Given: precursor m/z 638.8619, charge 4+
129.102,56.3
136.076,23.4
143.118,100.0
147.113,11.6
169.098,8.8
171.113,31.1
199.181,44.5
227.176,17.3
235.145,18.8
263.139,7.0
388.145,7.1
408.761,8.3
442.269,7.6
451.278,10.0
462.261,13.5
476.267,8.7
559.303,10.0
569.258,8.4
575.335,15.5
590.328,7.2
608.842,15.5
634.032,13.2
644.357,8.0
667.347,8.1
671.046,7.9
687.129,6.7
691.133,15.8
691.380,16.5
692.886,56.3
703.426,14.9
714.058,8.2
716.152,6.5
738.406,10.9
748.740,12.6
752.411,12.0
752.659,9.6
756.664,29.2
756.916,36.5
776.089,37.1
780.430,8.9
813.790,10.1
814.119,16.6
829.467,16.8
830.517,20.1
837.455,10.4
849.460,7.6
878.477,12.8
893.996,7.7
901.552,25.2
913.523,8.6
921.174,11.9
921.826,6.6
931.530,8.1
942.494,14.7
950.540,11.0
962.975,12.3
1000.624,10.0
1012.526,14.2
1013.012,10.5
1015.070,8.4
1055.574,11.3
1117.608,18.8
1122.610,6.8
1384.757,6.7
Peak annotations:
476.267	y4
575.335	y5 +V
703.426	y6 +K
235.145	y6+++
408.761	y7++ +I
931.530	y8 +D
1117.608	y10 +GE
559.303	y10++
608.842	y11++ +V
644.357	y12++ +A
1384.757	y13 +P
692.886	y13++
462.261	y13+++
849.460	y16++ +AEI
913.523	y17++ +K
776.089	y22+++
813.790	y23+++ +L
227.176	b2 +LL
1055.574	b10
738.406	b15-NH3++
199.181	a2
388.145	int NSDA
442.269	int LKAE
569.258	int PAVGED
814.119	y23+++ iso1
Best hit: LLNSDALKAEIPAVGEDIKVMGLR
Probability correct: 0.99
Mods: none
Elemental formula: C112H194N30O35S
Theoretical neutral mass: 2551.4044 Da
Precursor mass error: +5.5 ppm
Matched intensity: 38%
Cleavages seen: 14 of 23
Protein's organism: Methanococcus maripaludis
Measured neutral mass: 2551.418 Da
Order taken from the database: N3-L7, A9-E10, G15-E16, M21-R24

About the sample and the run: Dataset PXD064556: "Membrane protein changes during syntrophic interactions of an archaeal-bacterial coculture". Organisms in this study: Nitratidesulfovibrio vulgaris str. Hildenborough and Methanococcus maripaludis S2. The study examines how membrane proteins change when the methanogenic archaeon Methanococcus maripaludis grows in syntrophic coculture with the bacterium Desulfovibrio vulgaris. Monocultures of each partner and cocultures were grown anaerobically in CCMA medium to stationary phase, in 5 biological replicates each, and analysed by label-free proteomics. The sample: treatment: monoculture; material: whole cells; medium: CCMA medium, anaerobic, 37 °C; time: stationary phase. The digestion used trypsin. Mass spectrometer: Orbitrap Exploris 480. Fragmentation method: HCD.